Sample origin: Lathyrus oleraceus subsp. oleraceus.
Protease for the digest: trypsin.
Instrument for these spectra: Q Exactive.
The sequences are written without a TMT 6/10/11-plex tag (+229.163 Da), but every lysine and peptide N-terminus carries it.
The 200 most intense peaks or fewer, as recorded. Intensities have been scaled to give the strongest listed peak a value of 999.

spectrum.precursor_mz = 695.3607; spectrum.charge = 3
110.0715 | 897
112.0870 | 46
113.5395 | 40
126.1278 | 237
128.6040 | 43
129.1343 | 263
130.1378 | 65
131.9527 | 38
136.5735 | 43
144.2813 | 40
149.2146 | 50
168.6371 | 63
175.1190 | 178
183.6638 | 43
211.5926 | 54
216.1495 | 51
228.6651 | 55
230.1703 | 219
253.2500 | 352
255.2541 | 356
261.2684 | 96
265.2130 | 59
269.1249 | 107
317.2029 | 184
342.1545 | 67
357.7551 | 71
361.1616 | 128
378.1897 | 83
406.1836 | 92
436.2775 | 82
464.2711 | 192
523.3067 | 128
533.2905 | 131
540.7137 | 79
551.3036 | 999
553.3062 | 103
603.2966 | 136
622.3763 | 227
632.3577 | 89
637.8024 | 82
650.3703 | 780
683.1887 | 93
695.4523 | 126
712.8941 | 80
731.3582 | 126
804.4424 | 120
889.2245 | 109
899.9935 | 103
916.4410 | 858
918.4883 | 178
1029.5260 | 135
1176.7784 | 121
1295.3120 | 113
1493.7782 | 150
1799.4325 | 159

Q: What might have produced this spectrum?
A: SFSVPGNHLGQQSHGFR (very strong, 99%)

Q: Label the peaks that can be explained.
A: 551.3036 b(3), 110.0715 immonium H, 916.4410 y(8), 650.3703 b(4), 129.1343 tag reporter, 126.1278 tag reporter, 622.3763 a(4), 230.1703 whole tag, 464.2711 b(2), 317.2029 b(1), 918.4883 b(7), 175.1190 y(1), 603.2966 y(5), 1029.5260 y(9), 533.2905 b(3)-H2O, 523.3067 a(3), 731.3582 y(6), 804.4424 b(6), 269.1249 PGN internal, 406.1836 PGNH internal, 632.3577 b(4)-H2O, 436.2775 a(2), 342.1545 HGF internal, 130.1378 tag reporter, 112.0870 immonium R-NH3

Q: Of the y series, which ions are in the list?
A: y1, y5, y6, y8 and y9.

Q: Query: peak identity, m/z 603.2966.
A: The annotation at m/z 603.2966 is y(5), which stands for the last 5 residues (SHGFR), charge 1+.

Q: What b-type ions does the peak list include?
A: b1, b2, b3, b4, b6 and b7.

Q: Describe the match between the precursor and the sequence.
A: Theoretical m/z = 695.3590, thus error = +2.5 ppm.